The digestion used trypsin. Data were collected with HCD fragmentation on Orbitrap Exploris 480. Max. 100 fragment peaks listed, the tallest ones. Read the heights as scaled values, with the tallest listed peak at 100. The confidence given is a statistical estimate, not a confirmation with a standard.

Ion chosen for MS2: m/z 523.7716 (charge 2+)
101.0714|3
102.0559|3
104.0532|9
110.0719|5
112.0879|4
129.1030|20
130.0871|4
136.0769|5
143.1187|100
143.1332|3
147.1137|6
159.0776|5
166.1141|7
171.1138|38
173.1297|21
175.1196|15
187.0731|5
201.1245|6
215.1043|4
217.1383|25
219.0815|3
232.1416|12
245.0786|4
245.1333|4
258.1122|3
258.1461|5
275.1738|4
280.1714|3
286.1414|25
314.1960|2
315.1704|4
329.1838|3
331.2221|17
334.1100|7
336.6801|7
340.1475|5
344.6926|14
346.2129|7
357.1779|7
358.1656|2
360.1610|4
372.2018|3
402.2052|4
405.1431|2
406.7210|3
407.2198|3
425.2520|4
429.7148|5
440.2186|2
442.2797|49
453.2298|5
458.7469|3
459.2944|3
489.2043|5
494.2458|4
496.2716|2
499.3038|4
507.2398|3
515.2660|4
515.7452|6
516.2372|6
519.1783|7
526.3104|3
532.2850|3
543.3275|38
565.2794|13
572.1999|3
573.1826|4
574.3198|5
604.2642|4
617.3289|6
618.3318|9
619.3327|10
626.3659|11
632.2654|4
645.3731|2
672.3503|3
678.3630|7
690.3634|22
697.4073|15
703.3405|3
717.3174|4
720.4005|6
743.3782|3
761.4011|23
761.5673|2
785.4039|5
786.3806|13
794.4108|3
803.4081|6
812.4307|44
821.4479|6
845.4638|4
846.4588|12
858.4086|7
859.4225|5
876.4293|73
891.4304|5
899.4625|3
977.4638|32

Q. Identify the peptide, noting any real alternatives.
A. AVDAM[+15.9949]TPIGR - 0.99

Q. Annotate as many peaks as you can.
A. imm. M = 104.0532, imm. R-NH3 = 112.0879, a2 = 143.1187, int DA-CO = 159.0776, b2 = 171.1138, y1 = 175.1196, int DA = 187.0731, int VD = 215.1043, int AM[+15.9949] = 219.0815, y2 = 232.1416, a3 = 258.1461, b3 = 286.1414, a4 = 329.1838, int DAM[+15.9949] = 334.1100, y6-H2O++ = 336.6801, b4 = 357.1779, y7-H2O++ = 372.2018, y4-NH3 = 425.2520, y8-H2O++ = 429.7148, b5-CH4SO = 440.2186, y4 = 442.2797, y5 = 543.3275, y6-CH4SO = 626.3659, y6-H2O = 672.3503, y6 = 690.3634, y7-CH4SO = 697.4073, y7 = 761.4011, y8-CH4SO = 812.4307, y8 = 876.4293

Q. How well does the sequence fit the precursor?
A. The expected m/z is 523.7686, making the error +5.7 ppm.

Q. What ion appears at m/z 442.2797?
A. m/z 442.2797 corresponds to y4, i.e. the last 4 residues (PIGR), charge 1+.